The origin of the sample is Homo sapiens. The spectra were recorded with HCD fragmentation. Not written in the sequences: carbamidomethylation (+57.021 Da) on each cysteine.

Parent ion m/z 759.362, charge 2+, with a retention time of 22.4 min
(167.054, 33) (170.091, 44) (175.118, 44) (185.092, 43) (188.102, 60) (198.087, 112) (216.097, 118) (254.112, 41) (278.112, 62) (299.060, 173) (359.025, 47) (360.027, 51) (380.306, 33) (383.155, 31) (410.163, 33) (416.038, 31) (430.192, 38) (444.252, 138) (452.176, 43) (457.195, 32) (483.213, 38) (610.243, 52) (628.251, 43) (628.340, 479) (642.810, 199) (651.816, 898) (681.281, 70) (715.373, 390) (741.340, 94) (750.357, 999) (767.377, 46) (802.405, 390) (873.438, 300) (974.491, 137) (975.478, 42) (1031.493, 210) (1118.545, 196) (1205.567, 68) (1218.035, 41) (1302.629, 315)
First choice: QSPSSGTASSPSPATR - high, 99%
PTMs: none; Molecular formula: C60H100N20O26; Calculated mass: 1516.7118 Da; Source protein: Nuclear factor of activated T-cells, cytoplasmic 3 (NFATC3, Q12968); Position in protein: 953-968; Precursor neutral mass: 1516.709 Da; Order not shown by the fragments: Q1-S2, P11-S12, P13-T15
Annotated peaks:
- 175.118: y1
- 185.092: internal-SP
- 188.102: a2
- 198.087: b2-18
- 216.097: b2
- 383.155: b4-17
- 430.192: internal-PSSGT
- 444.252: y4
- 628.251: b7-17
- 628.340: y6
- 642.810: y14-18(2+)
- 651.816: y14(2+)
- 715.373: y7
- 750.357: parent-18(2+)
- 802.405: y8
- 873.438: y9
- 974.491: y10
- 1031.493: y11
- 1118.545: y12
- 1205.567: y13
- 1302.629: y14